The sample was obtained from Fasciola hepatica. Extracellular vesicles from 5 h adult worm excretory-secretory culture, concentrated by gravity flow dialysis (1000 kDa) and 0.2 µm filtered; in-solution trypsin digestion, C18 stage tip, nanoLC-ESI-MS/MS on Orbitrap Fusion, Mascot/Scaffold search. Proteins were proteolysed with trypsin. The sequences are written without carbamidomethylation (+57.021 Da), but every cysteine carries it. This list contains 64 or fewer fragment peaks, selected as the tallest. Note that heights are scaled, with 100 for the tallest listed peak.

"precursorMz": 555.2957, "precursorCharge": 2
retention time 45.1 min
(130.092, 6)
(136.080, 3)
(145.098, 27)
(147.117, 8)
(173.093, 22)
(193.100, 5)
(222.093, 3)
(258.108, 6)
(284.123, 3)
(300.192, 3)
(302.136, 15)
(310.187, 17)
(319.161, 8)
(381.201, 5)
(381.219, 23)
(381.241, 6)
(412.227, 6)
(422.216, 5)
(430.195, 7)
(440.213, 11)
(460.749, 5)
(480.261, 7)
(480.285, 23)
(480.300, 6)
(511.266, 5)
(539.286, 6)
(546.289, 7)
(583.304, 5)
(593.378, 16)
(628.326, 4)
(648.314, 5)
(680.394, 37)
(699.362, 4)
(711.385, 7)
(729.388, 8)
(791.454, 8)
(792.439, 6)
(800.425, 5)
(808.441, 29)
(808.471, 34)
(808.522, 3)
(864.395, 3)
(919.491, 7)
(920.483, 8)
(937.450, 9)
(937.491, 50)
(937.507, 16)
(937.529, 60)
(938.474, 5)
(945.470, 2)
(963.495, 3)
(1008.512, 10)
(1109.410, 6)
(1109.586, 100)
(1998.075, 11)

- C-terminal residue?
  K, that is, lysine.

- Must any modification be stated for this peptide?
  No, none to report.

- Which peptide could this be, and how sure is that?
  TAEQSLVAYK
Match confidence: high
Other possibilities: n/a

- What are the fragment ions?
  1109.586 (prec); 937.491 (y8); 680.394 (y6); 808.471 (y7); 145.098 (a2); 480.285 (y4); 381.219 (y3); 173.093 (b2); 593.378 (y5); 302.136 (b3); 920.483 (y8-NH3); 147.117 (y1); 729.388 (b7); 546.289 (prec-H2O²⁺); 430.195 (b4); 711.385 (b7-H2O); 919.491 (y8-H2O); 258.108 (int(EQ)); 800.425 (b8); 460.749 (y8-NH3²⁺); 284.123 (b3-H2O); 300.192 (int(SLV)); 963.495 (b9); 945.470 (b9-H2O)